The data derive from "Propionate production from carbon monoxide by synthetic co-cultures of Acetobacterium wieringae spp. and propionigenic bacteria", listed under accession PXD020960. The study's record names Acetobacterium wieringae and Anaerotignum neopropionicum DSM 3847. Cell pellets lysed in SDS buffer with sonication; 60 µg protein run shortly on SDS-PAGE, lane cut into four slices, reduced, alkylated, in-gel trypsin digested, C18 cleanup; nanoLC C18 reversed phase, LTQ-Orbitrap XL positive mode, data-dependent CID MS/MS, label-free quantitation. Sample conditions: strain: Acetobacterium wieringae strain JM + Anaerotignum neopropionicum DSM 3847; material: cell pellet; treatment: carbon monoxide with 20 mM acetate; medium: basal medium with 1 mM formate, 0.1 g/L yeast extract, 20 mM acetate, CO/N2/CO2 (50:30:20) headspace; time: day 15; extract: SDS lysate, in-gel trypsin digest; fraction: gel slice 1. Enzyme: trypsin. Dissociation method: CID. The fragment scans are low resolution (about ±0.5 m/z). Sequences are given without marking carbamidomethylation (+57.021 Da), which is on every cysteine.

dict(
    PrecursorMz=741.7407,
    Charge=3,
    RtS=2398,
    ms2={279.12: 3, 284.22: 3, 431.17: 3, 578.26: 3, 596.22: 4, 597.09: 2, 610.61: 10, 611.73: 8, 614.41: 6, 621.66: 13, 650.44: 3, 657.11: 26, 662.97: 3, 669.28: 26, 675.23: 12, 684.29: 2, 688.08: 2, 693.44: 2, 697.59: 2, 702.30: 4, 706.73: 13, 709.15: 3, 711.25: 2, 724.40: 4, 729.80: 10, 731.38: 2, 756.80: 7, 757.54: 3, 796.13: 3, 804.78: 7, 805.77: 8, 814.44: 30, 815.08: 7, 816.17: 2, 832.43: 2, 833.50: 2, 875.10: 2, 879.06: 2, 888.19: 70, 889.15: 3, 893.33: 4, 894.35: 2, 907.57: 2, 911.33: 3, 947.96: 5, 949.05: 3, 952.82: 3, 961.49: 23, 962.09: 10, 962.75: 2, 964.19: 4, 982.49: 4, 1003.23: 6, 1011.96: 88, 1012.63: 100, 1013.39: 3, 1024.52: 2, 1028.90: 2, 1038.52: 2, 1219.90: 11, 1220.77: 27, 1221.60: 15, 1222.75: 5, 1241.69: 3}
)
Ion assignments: y12 = 1241.69 | y12++ = 621.66 | y13++ +A = 657.11 | y14++ +V = 706.73 | y16++ +DT = 814.44 | y17++ +F = 888.19 | y18++ +F = 961.49 | y19++ +T = 1011.96 | b5 = 596.22 | b6 +D = 711.25 | b9 +TVA = 982.49 | y19-H2O+++ = 669.28 | b4-H2O = 431.17 | b5-H2O = 578.26 | y19+++ or b13-H2O++ = 675.23 | y16-H2O++ or y16-NH3++ = 805.77
Possible identities:
  TVTFFDTVAPTVSKVEVTGPK (prob. 0.99)
Modified residues: none | Molecular formula: C102H163N23O32 | Calculated monoisotopic mass: 2222.1835 Da | Precursor error: +7.6 ppm | Matched intensity: 51% | Bonds covered: 8 of 20 | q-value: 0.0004 | Measured neutral mass: 2222.200 Da